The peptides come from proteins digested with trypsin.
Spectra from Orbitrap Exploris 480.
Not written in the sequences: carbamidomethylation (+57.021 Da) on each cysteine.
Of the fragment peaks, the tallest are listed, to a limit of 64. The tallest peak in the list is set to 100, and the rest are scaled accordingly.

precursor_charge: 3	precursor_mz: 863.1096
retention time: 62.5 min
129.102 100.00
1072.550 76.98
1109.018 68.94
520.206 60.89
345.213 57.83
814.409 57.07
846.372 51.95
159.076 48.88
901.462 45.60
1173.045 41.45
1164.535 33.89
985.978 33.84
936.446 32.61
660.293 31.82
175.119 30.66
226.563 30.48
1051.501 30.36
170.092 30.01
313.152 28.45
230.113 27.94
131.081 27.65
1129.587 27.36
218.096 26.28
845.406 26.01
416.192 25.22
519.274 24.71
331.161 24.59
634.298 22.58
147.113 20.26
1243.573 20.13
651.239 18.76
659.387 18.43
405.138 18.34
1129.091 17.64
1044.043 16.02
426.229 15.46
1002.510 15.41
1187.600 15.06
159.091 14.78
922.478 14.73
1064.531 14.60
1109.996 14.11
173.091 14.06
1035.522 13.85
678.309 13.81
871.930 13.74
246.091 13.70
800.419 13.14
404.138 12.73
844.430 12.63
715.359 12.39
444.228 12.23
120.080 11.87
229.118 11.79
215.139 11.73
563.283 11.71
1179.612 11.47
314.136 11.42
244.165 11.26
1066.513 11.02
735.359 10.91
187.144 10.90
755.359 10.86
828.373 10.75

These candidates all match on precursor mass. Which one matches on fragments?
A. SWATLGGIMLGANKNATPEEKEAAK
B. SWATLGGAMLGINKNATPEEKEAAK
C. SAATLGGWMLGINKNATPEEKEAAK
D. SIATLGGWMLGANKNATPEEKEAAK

Option C: SAATLGGWMLGINKNATPEEKEAAK. Matches among the b and y ions: 5 for A, 7 for B, 14 for C and 6 for D.

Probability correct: 99%
Peaks accounted for: 129.102 = y1-H2O | 131.081 = a2 | 147.113 = y1 | 159.076 = b2 | 159.091 = Imm-W | 230.113 = b3 | 313.152 = b4-H2O | 331.161 = b4 | 426.229 = b5-H2O | 715.359 = y13^2 | 800.419 = y15^2 | 901.462 = y8 | 922.478 = y17^2 | 1002.510 = y9 | 1035.522 = y19-NH3^2 | 1044.043 = y19^2 | 1072.550 = y20^2 | 1129.091 = y21^2 | 1129.587 = y21^2+i | 1179.612 = y22^2 | 1187.600 = y11